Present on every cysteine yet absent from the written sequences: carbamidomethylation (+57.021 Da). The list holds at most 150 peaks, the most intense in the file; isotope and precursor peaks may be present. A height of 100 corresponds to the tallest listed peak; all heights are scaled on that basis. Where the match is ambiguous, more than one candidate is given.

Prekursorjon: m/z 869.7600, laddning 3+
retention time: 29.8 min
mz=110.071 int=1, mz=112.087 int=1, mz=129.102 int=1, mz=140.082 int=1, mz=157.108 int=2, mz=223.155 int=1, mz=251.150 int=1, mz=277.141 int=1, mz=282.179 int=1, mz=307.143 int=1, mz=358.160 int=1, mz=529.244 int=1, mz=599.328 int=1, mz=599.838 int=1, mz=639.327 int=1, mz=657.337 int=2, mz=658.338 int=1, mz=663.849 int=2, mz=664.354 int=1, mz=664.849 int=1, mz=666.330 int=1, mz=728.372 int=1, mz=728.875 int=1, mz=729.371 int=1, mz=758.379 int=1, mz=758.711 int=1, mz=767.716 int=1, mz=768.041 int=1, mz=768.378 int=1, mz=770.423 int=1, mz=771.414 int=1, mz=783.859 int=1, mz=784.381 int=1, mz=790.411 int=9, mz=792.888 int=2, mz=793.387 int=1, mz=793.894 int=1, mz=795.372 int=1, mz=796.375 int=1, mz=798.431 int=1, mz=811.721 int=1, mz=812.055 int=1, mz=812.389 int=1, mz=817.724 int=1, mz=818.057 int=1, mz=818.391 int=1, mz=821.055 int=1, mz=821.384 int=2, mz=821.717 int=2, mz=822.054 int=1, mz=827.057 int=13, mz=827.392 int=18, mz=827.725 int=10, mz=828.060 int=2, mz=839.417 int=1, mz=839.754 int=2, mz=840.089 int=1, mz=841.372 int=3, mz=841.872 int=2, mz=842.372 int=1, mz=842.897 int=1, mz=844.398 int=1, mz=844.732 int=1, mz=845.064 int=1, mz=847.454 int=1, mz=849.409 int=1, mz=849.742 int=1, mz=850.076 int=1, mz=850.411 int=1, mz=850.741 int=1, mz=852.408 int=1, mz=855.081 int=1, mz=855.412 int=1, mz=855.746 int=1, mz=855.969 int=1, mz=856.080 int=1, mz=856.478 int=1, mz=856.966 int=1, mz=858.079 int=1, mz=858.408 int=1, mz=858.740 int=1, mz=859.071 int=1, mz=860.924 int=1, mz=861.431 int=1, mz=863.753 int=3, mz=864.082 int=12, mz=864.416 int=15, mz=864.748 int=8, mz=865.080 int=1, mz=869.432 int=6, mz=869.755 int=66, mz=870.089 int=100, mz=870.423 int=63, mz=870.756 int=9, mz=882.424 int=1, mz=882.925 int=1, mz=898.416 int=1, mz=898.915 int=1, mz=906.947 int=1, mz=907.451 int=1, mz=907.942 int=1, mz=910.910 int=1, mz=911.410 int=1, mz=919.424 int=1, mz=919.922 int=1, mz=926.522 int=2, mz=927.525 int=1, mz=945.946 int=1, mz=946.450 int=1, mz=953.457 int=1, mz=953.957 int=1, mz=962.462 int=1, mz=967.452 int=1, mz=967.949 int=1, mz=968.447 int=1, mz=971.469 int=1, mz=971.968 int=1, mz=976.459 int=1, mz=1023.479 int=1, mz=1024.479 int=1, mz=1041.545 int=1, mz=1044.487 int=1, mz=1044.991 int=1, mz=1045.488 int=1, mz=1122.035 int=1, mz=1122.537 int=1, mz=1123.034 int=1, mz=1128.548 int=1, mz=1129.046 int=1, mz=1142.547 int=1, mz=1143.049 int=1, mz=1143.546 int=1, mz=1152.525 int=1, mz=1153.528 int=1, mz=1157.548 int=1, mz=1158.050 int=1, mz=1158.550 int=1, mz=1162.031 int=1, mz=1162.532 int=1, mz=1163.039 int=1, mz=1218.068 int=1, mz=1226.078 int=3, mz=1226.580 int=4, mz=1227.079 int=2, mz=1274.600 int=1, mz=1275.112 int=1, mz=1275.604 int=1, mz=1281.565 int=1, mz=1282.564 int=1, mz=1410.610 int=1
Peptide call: RHATAEEVEEEERDRIPGPVCK
Est. probability: 0.99
Modified residues: only the fixed ones | Share of listed intensity explained: 76% | Cleavages seen: 14 of 21 | Source protein: Ribosome biogenesis protein BRX1 homolog (BRIX1, Q8TDN6) | Residues: 32-53 | Species: Homo sapiens | Residues whose order the peaks leave open: T4-E6, V8-E9, P17-V20, C21-K22
Fragment assignments:
Imm-H: 110.07
Imm-R-NH3: 112.09
y1-H2O: 129.10
b2-NH3: 277.14
y2: 307.14
internal EEV: 358.16
y10++: 599.33
y6: 657.34
y6 iso1: 658.34
y11++: 663.85
y11++ iso1: 664.35
b6: 666.33
y12++: 728.37
y12++ iso1: 728.88
y12++ iso2: 729.37
y7: 770.42
b13++: 783.86
y13-NH3++: 784.38
y13++: 792.89
y13++ iso1: 793.39
y13++ iso2: 793.89
b7: 795.37
b7 iso1: 796.38
y21+++: 817.72
y21+++ iso1: 818.06
y21+++ iso2: 818.39
b14++: 841.37
b14++ iso1: 841.87
b14++ iso2: 842.37
p-H2O+++: 863.75
p-NH3+++: 864.08
p-NH3+++ iso1: 864.42
p-NH3+++ iso2: 864.75
p-NH3+++ iso3: 865.08
p+++: 869.76
p+++ iso1: 870.09
p+++ iso2: 870.42
p+++ iso3: 870.76
y15++: 906.95
y15++ iso1: 907.45
b15-NH3++: 910.91
b15-NH3++ iso1: 911.41
b15++: 919.42
b15++ iso1: 919.92
y8: 926.52
y8 iso1: 927.53
y16-H2O++: 962.46
b16-NH3++: 967.45
b16-NH3++ iso1: 967.95
b16-NH3++ iso2: 968.45
y16++: 971.47
y16++ iso1: 971.97
b9: 1023.48
b9 iso1: 1024.48
y9: 1041.55
b18-NH3++: 1044.49
b18-NH3++ iso1: 1044.99
b18-NH3++ iso2: 1045.49
y19++: 1122.04
y19++ iso1: 1122.54
y19++ iso2: 1123.03
b20-NH3++: 1142.55
b20-NH3++ iso1: 1143.05
b20-NH3++ iso2: 1143.55
b10: 1152.53
b10 iso1: 1153.53
y20++: 1157.55
y20++ iso1: 1158.05
y20++ iso2: 1158.55
y21++: 1226.08
y21++ iso1: 1226.58
y21++ iso2: 1227.08
b11: 1281.57
b11 iso1: 1282.56
b12: 1410.61

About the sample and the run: The material is from Homo sapiens. Conditions of this sample: strain: HEK293; material: cells; extract: total proteome; method: SILAC labelling; fraction: 06. The proteins were cleaved with trypsin. Peptide fragmentation: HCD.